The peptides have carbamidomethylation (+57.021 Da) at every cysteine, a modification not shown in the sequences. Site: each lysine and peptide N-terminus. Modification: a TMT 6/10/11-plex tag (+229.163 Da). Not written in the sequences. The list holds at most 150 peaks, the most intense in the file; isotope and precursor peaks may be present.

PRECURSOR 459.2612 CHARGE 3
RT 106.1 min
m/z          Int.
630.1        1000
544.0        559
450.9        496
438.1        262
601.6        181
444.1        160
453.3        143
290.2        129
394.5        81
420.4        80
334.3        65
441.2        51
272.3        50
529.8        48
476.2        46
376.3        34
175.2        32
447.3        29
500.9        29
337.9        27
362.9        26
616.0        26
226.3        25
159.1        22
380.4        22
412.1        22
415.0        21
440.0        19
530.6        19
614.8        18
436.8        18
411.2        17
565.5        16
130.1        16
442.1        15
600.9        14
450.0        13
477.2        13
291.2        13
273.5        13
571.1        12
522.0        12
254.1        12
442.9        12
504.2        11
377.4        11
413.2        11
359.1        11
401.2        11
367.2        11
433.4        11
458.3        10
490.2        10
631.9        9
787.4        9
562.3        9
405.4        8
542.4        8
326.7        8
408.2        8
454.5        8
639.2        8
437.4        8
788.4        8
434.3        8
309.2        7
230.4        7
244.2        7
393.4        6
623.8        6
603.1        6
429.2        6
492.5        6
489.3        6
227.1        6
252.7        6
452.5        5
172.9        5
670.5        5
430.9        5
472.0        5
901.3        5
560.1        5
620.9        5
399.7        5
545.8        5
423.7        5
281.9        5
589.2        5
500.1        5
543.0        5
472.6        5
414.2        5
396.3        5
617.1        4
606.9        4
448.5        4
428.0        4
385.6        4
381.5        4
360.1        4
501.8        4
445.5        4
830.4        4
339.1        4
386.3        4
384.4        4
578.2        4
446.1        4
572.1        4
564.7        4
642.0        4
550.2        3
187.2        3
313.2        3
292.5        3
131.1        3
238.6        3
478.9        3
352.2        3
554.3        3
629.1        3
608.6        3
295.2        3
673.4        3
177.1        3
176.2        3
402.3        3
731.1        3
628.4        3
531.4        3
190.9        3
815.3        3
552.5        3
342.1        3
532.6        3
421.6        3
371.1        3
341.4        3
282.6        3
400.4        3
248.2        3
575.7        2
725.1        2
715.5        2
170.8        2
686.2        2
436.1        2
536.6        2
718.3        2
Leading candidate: HHLGLLWN[+0.9840]GV
Conf.: very likely
Mods: deamidation on N8
Elemental formula: C62[13C]4H99N16[15N]O15
Precursor error: +0.5 ppm
Share of listed intensity explained: 62%
Backbone bonds with an ion: 6 of 9
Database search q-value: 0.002
Source protein: Signal peptide peptidase family protein (PAPYR_3589, A0ABQ8UTZ7)
Measured neutral mass: 1374.762 Da
Matched peaks:
imm. W	159.1
y2	175.2
y3-H2O	272.3
y3	290.2
b4++	337.9
b5++	394.5
b6++	450.9
p-H2O+++	453.3
y4	476.2
y4 iso1	477.2
b7++	544.0
b8++	601.6
b9++	630.1

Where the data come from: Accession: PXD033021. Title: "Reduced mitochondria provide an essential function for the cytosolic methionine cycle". Organism of origin: Paratrimastix pyriformis. Experimental condition: material: cells; tmt channels: differential centrifugation subcellular fractions (LOPIT). The protein sample was treated with trypsin for digestion. Setup: Orbitrap Fusion, CID. Fragment masses are of low resolution, good to about 0.5 m/z.